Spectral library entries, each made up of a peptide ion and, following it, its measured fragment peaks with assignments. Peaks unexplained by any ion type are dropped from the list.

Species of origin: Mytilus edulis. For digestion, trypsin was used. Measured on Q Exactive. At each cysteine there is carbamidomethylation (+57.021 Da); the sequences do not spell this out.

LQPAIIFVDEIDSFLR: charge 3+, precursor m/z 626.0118
141.102	19	internal-PA-28
169.096	84	internal-PA
175.118	28	y1
227.174	18	internal-II
242.150	21	b2
261.158	34	internal-IF
282.180	46	internal-PAI
395.263	30	internal-PAII
410.236	24	b4
522.299	88	y4
523.322	23	b5
637.327	100	y5
750.404	41	y6
879.448	65	y7
994.476	77	y8
1093.531	29	y9
ID confidence: 99%

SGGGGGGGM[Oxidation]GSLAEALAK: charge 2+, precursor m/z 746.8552
129.102	100	y1-18
130.086	31	y1-17
145.059	9	b2
147.112	45	y1
172.070	9	internal-GGG
184.070	9	b3-18
200.137	9	y2-18
201.122	15	y2-17
202.081	7	b3
218.149	59	y2
229.091	6	internal-GGGG
241.091	6	b4-18
272.122	7	internal-AEA
298.111	16	b5-18
314.170	7	internal-LAE
331.230	22	y3
355.133	19	b6-18
402.268	38	y4
412.157	7	b7-18
469.176	6	b8-18
531.311	28	y5
602.348	33	y6
616.208	6	b9-18
715.431	17	y7
738.347	8	p-17^2+
802.458	17	y8
859.481	53	y9
942.519	7	y10-64
1006.505	7	y10
1056.562	14	y12-64
1113.583	6	y13-64
1114.590	7	y13-64 isotope
1120.547	13	y12
1177.572	8	y13
ID confidence: 99%

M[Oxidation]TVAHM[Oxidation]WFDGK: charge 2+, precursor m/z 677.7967
110.071	33	imm. H
120.080	21	imm. F
129.102	100	y1-18
130.086	28	y1-17
147.112	49	y1
185.091	14	b2-64
186.123	15	y2-18
204.134	59	y2
249.088	15	b2
319.159	17	y3
348.155	7	b3
639.286	7	b6-64
645.795	16	p-64^2+
652.302	6	y5
735.343	24	y6-64
936.403	8	y7
943.439	17	y8-64
ID confidence: 99%